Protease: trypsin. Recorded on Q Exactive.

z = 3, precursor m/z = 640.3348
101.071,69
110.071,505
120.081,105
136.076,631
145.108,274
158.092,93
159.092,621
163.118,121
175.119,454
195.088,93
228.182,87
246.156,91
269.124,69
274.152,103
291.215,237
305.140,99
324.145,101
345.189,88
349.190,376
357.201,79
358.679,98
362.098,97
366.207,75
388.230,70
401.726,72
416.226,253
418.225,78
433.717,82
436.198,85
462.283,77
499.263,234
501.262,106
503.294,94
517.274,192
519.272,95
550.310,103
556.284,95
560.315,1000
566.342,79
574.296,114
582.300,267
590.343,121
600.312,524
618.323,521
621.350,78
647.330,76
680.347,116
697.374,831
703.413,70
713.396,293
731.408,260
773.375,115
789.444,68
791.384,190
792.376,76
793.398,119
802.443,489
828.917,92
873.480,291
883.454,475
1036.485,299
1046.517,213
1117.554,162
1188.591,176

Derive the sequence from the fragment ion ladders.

Since the precursor at m/z 640.3348 has charge 3+, its neutral mass is 1917.983 Da.

Take water plus a proton (19.018) as the start and read the y series from the C-terminus:
y1 175.119: +156.101 = R
y? 503.294: +328.175 = an unassigned stretch
y? 560.315: +57.021 = G
y? 697.374: +137.059 = H
y? 883.454: +186.080 = W
y? 1046.517: +163.063 = Y
y? 1117.554: +71.037 = A
y? 1188.591: +71.037 = A
From the end of the y ladder to the whole peptide (MH+): 730.40 = an unassigned stretch

Reading the b ions from the N-terminus, with a proton (1.007) as the start:
b1 274.152: +273.145 = E with the terminal +144.10
b2 345.189: +71.037 = A
b3 416.226: +71.037 = A
b4 517.274: +101.048 = T
b5 618.323: +101.049 = T
b6 731.408: +113.085 = L/I
b7 802.443: +71.035 = A
b8 873.480: +71.037 = A

What the steps support is [iTRAQ4plex]-EAATTLAAYWHG[328.175 Da]R; they leave the rest open. L = Leu or Ile.

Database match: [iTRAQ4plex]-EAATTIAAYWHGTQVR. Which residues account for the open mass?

- TQV: calculated 328.175, observed 328.175
The peptide's calculated mass is 1917.982 Da.

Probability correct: 99%
Annotation: y1 (175.12), y4 (503.29), y5 (560.32), y6 (697.37), y6++ (349.19), y7 (883.45), y8 (1046.52), y9 (1117.55), y10 (1188.59), b1 (274.15), b2 (345.19), b3 (416.23), b4 (517.27), b5 (618.32), b6 (731.41), b7 (802.44), b8 (873.48), b11++ (680.35), y1-NH3 (158.09), y7-NH3++ (433.72), b4-H2O (499.26), b5-H2O (600.31), b6-H2O (713.40), a1 (246.16), a3 (388.23), a6 (703.41), int. HG (195.09), int. WH (324.15), imm. Q (101.07), imm. H (110.07), imm. Y (136.08), imm. W (159.09), cleaved tag (145.11)